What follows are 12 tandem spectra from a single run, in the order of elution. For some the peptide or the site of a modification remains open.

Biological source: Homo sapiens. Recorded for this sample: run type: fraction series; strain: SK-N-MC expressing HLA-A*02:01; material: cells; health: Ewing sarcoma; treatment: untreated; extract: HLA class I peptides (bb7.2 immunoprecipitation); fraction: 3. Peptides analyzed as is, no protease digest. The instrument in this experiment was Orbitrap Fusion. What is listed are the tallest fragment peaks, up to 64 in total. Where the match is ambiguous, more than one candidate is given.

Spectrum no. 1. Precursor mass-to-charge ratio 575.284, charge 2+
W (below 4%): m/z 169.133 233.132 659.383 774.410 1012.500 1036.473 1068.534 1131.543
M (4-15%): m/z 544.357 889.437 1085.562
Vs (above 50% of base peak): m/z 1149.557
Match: M[Oxidation]LDDDKRQL (0.90)
Explained intensity: 87%; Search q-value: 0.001; Stretches of unproven order: M1-L2, K6-L9
Peak assignments:
a2: 233.132
y4: 544.357
y5: 659.383
y6: 774.410
y7: 889.437
parent: 1149.557

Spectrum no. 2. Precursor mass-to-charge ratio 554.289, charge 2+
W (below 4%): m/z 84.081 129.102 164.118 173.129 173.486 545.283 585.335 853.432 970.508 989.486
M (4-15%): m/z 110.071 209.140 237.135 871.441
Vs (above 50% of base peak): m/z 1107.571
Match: HVWSGHTKGV (0.60)
Peak assignments:
immonium K-NH3: 84.081
immonium H: 110.071
a2: 209.140
b2: 237.135
parent-H2O++: 545.283
y8-H2O: 853.432
y8: 871.441
y9: 970.508
parent: 1107.571

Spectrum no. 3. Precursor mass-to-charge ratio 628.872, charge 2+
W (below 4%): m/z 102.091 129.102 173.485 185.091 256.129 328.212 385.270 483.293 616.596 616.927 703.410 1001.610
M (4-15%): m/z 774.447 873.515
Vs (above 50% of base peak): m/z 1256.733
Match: [Acetyl]-AAAKVALTKRAD (0.90)
Explained intensity: 91%; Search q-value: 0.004; Stretches of unproven order: A1-A2, L7-D12
Peak assignments:
b2: 185.091
b3: 256.129
b5: 483.293
y6: 703.410
y7: 774.447
y8: 873.515
y9: 1001.610
parent: 1256.733

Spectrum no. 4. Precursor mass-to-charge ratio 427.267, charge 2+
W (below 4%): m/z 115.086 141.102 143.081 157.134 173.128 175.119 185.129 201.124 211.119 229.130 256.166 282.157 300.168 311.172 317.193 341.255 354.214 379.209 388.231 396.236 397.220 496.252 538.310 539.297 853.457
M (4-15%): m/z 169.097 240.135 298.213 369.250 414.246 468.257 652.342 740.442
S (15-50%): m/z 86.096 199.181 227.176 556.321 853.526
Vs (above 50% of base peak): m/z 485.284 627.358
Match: LLAAPAARA (0.99)
Explained intensity: 92%; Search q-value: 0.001; Stretches of unproven order: A7-A9
Peak assignments:
immonium L/I: 86.096
int. AA-CO: 115.086
int. AP-CO: 141.102
int. AA: 143.081
int. LA-CO: 157.134
int. AP: 169.097
int. LA: 185.129
a2: 199.181
b2: 227.176
y2-NH3: 229.130
int. AAP: 240.135
int. LAA: 256.166
b3: 298.213
y3-NH3: 300.168
int. AAPA: 311.172
y3: 317.193
a4: 341.255
b4: 369.250
y4: 388.231
int. PAAR: 396.236
y5-NH3: 468.257
y5: 485.284
y6-NH3: 539.297
y6: 556.321
y7: 627.358
y8: 740.442
parent: 853.526

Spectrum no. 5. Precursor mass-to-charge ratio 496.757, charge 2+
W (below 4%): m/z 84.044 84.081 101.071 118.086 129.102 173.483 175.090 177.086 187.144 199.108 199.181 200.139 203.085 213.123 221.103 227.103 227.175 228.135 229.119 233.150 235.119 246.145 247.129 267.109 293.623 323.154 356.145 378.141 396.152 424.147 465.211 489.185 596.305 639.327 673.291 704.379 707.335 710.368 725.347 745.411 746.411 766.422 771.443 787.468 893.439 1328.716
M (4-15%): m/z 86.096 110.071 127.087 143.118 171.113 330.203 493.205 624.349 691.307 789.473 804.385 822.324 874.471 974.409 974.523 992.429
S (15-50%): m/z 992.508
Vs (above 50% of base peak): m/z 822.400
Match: VAPEEHPTL (0.99)
Explained intensity: 68%; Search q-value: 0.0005; Stretches of unproven order: E5-H6, T8-L9
Peak assignments:
immonium E-H2O: 84.044
immonium L/I: 86.096
immonium H: 110.071
a2: 143.118
b2: 171.113
int. PT: 199.108
int. PE: 227.103
y2: 233.150
int. HP: 235.119
int. EH: 267.109
b6-H2O++: 323.154
y3: 330.203
int. PEE: 356.145
int. EEH-H2O: 378.141
int. EEH: 396.152
int. EHPT: 465.211
int. PEEH: 493.205
y5: 596.305
int. PEEHPT: 691.307
y6-H2O: 707.335
y6: 725.347
y7-H2O: 804.385
y7: 822.400
y8: 893.439
parent: 992.508

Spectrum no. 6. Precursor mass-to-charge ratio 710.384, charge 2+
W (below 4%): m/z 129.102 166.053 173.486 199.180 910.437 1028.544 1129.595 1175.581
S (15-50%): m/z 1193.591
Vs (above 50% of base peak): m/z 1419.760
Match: LLPSVKEDKMLM[Oxidation] (0.65); else LLPSVKEDKM[Oxidation]LM (0.20)
Positional isomers that this scan does not fully resolve.
Peak assignments (first sequence):
y1: 166.053
a2: 199.180
y7: 910.437
y10-CH4SO: 1129.595
y10-H2O: 1175.581
y10: 1193.591
parent: 1419.760

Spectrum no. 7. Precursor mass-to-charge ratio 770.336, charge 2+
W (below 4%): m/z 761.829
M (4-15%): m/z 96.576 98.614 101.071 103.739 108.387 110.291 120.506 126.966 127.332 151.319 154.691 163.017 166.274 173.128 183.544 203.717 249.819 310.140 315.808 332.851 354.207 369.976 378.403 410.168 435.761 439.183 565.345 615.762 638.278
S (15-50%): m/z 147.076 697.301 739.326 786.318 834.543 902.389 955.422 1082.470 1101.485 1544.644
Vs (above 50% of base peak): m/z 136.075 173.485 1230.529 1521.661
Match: AAYGTSSYTAQEYGA (0.90)
Explained intensity: 41%; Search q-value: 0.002; Stretches of unproven order: A1-S7, A10-Q11, G14-A15
Peak assignments:
immonium Q: 101.071
immonium Y: 136.075
y2: 147.076
y3: 310.140
y4: 439.183
b7: 638.278
y7: 739.326
b9: 902.389
b10-H2O: 955.422
b11: 1101.485
b12: 1230.529

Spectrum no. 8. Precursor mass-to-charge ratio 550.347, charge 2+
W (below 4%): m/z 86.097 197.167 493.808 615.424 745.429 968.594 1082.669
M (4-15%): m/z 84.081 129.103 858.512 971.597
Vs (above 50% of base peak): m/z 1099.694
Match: KINEIRTLI (0.99)
Explained intensity: 25%; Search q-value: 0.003; Stretches of unproven order: N3-E4, I5-L8
Peak assignments:
immonium K-NH3: 84.081
immonium L/I: 86.097
y5: 615.424
y7: 858.512
b8: 968.594
y8: 971.597

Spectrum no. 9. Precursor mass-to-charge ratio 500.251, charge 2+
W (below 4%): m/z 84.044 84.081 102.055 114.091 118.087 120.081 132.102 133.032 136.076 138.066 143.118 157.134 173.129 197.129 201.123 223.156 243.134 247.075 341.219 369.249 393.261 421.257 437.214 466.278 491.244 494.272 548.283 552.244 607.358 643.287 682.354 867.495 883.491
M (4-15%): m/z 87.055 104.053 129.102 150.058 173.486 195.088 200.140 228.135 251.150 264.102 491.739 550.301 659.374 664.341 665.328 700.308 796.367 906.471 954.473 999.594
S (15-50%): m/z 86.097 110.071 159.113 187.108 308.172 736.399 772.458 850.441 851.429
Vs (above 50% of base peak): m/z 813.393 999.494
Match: SVLGHLENM (0.99)
Explained intensity: 70%; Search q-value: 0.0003; Stretches of unproven order: S1-V2
Peak assignments:
immonium E-H2O: 84.044
immonium L/I: 86.097
immonium N: 87.055
immonium E: 102.055
immonium M: 104.053
immonium H: 110.071
y1: 150.058
a2: 159.113
b2: 187.108
int. GH: 195.088
int. HL-CO: 223.156
int. LE: 243.134
y2-NH3: 247.075
int. HL: 251.150
y2: 264.102
int. LGH: 308.172
int. LGHL: 421.257
int. GHLE: 437.214
a5: 466.278
parent-H2O++: 491.244
parent-NH3++: 491.739
b5: 494.272
b6: 607.358
y5: 643.287
y6: 700.308
b7: 736.399
y7-NH3: 796.367
y7: 813.393
b8: 850.441
parent: 999.494

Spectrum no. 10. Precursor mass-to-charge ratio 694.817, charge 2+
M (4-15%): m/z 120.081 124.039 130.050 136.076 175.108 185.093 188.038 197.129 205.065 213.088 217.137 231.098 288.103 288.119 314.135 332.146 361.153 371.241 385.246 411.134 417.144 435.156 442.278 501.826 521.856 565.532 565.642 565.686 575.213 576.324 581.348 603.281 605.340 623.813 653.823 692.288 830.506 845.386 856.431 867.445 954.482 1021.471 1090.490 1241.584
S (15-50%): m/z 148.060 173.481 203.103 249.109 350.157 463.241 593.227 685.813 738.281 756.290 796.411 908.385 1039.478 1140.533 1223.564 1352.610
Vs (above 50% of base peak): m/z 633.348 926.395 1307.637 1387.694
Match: GM[Oxidation]TESAYGLLTTE (0.99)
Explained intensity: 64%; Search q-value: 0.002; Stretches of unproven order: G1-M2, T3-E4
Peak assignments:
y1-H2O: 130.050
immonium Y: 136.076
y1: 148.060
int. TT-CO: 175.108
int. TT-H2O: 185.093
int. TT: 203.103
b2: 205.065
y2-H2O: 231.098
y2: 249.109
b3-H2O: 288.103
int. ESA: 288.119
y3-H2O: 332.146
y3: 350.157
int. GLLT: 385.246
b4-H2O: 417.144
b4: 435.156
y4: 463.241
b6-H2O: 575.213
y5: 576.324
b6: 593.227
y6: 633.348
parent-H2O++: 685.813
b7-CH4SO: 692.288
b7-H2O: 738.281
b7: 756.290
y7: 796.411
y8: 867.445
b9-H2O: 908.385
b9: 926.395
y9: 954.482
b10-H2O: 1021.471
b10: 1039.478
b11: 1140.533
b12-H2O: 1223.564
b12: 1241.584

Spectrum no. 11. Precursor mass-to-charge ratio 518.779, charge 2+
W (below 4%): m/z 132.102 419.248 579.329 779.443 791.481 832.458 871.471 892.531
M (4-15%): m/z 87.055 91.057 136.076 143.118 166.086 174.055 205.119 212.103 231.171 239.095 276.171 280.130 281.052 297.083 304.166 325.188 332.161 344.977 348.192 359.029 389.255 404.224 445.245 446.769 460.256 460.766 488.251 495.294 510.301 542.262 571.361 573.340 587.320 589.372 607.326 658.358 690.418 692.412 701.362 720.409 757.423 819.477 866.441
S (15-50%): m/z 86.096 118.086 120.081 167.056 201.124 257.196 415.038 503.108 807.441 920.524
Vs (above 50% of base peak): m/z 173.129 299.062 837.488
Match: GLPNIYVNF (0.98)
Explained intensity: 16%; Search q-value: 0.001; Stretches of unproven order: G1-L2, P3-I5
Peak assignments:
immonium L/I: 86.096
immonium N: 87.055
immonium F: 120.081
immonium Y: 136.076
a2: 143.118
y1: 166.086
y2: 280.130
b5: 495.294
y4: 542.262
b6: 658.358
b7: 757.423
y7: 866.441
b8: 871.471

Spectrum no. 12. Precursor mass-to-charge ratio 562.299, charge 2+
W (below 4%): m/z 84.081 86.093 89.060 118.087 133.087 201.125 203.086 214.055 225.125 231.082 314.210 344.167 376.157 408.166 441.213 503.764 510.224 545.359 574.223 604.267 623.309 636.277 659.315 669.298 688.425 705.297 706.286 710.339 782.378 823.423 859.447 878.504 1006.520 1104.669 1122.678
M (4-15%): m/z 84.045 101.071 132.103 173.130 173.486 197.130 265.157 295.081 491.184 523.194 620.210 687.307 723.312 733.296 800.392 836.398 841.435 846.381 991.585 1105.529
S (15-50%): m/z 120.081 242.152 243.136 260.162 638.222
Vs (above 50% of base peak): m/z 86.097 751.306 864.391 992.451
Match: SILEDSTIFV (0.90)
Explained intensity: 20%; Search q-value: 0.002; Stretches of unproven order: S1-I2, E4-I8
Peak assignments:
immonium E-H2O: 84.045
immonium L/I: 86.097
y1: 118.087
immonium F: 120.081
a2: 173.130
b2: 201.125
y2: 265.157
b3: 314.210
b8-H2O: 841.435
b8: 859.447
b9: 1006.520